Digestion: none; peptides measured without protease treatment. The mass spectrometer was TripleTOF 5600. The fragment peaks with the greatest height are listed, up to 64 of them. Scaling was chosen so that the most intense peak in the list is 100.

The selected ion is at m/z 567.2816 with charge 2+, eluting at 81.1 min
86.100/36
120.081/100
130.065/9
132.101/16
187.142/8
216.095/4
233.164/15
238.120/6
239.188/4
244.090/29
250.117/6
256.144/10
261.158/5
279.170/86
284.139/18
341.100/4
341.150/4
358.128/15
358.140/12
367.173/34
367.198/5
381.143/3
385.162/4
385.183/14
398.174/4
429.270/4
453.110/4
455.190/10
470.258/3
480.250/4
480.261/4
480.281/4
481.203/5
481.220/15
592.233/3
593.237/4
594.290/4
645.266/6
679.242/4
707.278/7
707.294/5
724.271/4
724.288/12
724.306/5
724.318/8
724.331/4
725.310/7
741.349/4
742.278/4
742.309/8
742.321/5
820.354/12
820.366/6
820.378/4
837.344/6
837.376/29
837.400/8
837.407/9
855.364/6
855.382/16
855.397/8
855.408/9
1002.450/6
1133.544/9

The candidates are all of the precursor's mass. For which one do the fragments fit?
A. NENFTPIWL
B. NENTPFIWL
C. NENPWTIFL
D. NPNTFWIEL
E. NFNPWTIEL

Choice C, NENPWTIFL.

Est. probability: 0.99
Interpreted peaks: {"y1": 132.101, "y2": 279.170, "b2": 244.090, "b3": 358.140, "b4": 455.190, "b6": 742.321, "b7": 855.397, "b8": 1002.450, "y2-H2O": 261.158, "b3-NH3": 341.100, "b6-H2O": 724.306, "b6-NH3": 725.310, "b7-H2O": 837.400, "a2": 216.095, "int PW-CO": 256.144, "int PW": 284.139, "int ENP": 341.150, "int PWT-H2O": 367.173, "int PWT": 385.183, "immonium F": 120.081}